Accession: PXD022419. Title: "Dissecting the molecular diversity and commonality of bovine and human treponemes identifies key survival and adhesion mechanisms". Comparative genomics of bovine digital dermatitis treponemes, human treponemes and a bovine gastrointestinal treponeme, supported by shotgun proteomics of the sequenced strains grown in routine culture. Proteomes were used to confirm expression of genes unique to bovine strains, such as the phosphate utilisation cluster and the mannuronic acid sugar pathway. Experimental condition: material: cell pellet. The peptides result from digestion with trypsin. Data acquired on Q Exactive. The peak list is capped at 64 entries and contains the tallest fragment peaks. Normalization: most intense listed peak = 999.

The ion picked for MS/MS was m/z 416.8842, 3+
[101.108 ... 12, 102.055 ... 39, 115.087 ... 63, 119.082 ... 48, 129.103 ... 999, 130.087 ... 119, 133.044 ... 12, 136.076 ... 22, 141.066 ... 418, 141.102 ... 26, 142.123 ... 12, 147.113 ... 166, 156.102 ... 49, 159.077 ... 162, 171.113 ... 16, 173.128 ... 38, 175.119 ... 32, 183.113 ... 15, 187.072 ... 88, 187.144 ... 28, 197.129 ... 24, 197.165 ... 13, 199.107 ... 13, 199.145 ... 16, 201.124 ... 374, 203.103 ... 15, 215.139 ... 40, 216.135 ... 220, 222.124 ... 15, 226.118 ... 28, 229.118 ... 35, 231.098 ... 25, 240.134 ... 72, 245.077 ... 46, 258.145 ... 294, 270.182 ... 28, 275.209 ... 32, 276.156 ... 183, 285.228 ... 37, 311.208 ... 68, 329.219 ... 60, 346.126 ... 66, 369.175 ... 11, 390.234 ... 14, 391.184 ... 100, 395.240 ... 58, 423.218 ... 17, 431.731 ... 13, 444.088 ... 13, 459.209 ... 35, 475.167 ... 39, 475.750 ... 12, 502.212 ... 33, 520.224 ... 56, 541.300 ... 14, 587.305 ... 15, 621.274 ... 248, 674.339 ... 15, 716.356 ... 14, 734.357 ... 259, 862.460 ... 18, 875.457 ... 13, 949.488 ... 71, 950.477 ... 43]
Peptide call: ADISKLTEDEK
Est. probability: 0.99
Mods: none
Chemical formula: C52H89N13O22
Bond coverage: 9 of 10
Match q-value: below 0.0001
Source protein: Chaperonin GroEL (groEL, A0AA87TFM2)
Residues: 428-438
Order not fixed by the main ion series: A1-D2
Fragment ions:
m/z 129.103: y1-H2O
m/z 258.145: b5(2+)
m/z 734.357: y6
m/z 621.274: y5
m/z 276.156: y2
m/z 147.113: y1
m/z 159.077: a2
m/z 130.087: y1-NH3
m/z 391.184: y3
m/z 187.072: b2
m/z 949.488: y8
m/z 311.208: internal-ISK-H2O
m/z 346.126: internal-TED
m/z 329.219: internal-ISK
m/z 520.224: y4
m/z 475.167: internal-TEDE
m/z 102.055: imm E
m/z 459.209: internal-LTED
m/z 502.212: y4-H2O
m/z 862.460: y7
m/z 423.218: y7-NH3(2+)
m/z 431.731: y7(2+)
m/z 101.108: imm K
m/z 369.175: b4-H2O